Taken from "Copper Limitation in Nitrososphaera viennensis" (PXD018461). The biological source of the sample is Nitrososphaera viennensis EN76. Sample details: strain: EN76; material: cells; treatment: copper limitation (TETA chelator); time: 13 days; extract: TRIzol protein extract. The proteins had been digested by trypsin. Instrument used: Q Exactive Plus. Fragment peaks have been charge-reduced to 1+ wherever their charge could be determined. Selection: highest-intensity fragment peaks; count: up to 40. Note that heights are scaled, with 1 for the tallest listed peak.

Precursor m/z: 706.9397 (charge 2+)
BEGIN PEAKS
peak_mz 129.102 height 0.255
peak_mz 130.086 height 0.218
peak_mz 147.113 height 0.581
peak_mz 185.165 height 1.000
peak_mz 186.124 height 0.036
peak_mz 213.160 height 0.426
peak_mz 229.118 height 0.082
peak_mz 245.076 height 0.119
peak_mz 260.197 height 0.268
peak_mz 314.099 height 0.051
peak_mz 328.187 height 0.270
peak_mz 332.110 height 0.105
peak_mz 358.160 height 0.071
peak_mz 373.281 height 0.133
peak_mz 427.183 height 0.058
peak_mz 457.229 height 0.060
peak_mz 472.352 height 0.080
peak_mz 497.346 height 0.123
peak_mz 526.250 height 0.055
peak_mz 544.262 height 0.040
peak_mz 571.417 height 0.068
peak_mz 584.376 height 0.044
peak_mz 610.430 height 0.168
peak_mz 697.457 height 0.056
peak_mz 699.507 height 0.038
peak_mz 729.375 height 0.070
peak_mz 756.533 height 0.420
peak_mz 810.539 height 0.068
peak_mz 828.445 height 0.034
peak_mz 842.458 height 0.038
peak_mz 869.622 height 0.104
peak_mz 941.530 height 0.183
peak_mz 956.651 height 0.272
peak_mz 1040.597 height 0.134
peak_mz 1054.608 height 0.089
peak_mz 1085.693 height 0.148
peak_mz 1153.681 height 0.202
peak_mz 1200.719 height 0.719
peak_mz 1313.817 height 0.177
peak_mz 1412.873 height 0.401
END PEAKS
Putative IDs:
- VLDESLGKVVLIK (firm, 99%)
Chemical formula: C65H117N15O19 | Intensity explained: 88% | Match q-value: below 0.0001 | Protein: Putative snRNP Sm-like protein (NVIE_008740, A0A060HNF5) | Location: 9-21 | Observed mass: 1411.865 Da | Order not fixed by the main ion series: V1-L2
Matched peaks:
BEGIN PEAKS
peak_mz 129.102 height 0.255 id y1-H2O
peak_mz 130.086 height 0.218 id y1-NH3
peak_mz 147.113 height 0.581 id y1
peak_mz 185.165 height 1.000 id a2
peak_mz 186.124 height 0.036 id internal GK
peak_mz 213.160 height 0.426 id b2
peak_mz 229.118 height 0.082 id internal LD
peak_mz 245.076 height 0.119 id internal DE
peak_mz 260.197 height 0.268 id y2
peak_mz 314.099 height 0.051 id internal DES-H2O
peak_mz 328.187 height 0.270 id b3
peak_mz 332.110 height 0.105 id internal DES
peak_mz 358.160 height 0.071 id internal LDE
peak_mz 373.281 height 0.133 id y3
peak_mz 427.183 height 0.058 id ?
peak_mz 457.229 height 0.060 id b4
peak_mz 472.352 height 0.080 id y4
peak_mz 497.346 height 0.123 id ?
peak_mz 526.250 height 0.055 id b5-H2O
peak_mz 544.262 height 0.040 id b5
peak_mz 571.417 height 0.068 id y5
peak_mz 584.376 height 0.044 id ?
peak_mz 610.430 height 0.168 id ?
peak_mz 697.457 height 0.056 id ?
peak_mz 699.507 height 0.038 id y6
peak_mz 729.375 height 0.070 id ?
peak_mz 756.533 height 0.420 id y7
peak_mz 810.539 height 0.068 id ?
peak_mz 828.445 height 0.034 id ?
peak_mz 842.458 height 0.038 id b8
peak_mz 869.622 height 0.104 id y8
peak_mz 941.530 height 0.183 id b9
peak_mz 956.651 height 0.272 id y9
peak_mz 1040.597 height 0.134 id b10
peak_mz 1054.608 height 0.089 id ?
peak_mz 1085.693 height 0.148 id y10
peak_mz 1153.681 height 0.202 id b11
peak_mz 1200.719 height 0.719 id y11
peak_mz 1313.817 height 0.177 id ?
peak_mz 1412.873 height 0.401 id p
END PEAKS